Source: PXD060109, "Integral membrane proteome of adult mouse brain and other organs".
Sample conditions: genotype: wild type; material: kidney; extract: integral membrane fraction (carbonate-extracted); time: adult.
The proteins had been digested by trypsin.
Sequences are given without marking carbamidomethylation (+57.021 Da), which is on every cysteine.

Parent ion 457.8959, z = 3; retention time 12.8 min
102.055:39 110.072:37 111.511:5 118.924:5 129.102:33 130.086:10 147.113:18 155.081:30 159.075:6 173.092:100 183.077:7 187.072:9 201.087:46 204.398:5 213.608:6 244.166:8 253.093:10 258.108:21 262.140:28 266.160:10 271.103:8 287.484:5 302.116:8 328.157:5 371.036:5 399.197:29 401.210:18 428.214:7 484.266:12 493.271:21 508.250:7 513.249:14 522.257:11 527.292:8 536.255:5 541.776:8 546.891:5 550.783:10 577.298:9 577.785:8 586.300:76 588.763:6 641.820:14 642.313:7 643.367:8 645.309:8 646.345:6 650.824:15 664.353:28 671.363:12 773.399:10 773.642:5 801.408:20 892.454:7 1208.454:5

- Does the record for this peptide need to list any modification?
  Negative.

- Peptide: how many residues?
  Its length is 12 residues.

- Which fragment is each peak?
  - y1, 147.113
- y2, 262.140
- y3, 399.197
- y4, 527.292
- y5, 664.353
- y6, 801.408
- y6^2, 401.210
- y8^2, 493.271
- y9^2, 550.783
- y10^2, 586.300
- y11^2, 650.824
- b2, 201.087
- y1-H2O, 129.102
- y1-NH3, 130.086
- y5-H2O, 646.345
- y8-H2O^2, 484.266
- y9-H2O^2, 541.776
- y10-H2O^2, 577.298
- y10-NH3^2, 577.785
- y11-H2O^2, 641.820
- y11-NH3^2, 642.313
- b2-H2O, 183.077
- a2, 173.092
- internal-AD-CO, 159.075
- internal-AD, 187.072
- internal-HD, 253.093
- internal-ADA, 258.108
- internal-HK, 266.160
- E immonium, 102.055
- H immonium, 110.072

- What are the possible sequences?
  1) AEADALHHKHDK (near certain, 99%)

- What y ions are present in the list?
  y1, y2, y3, y4, y5, y6, y8, y9, y10 and y11.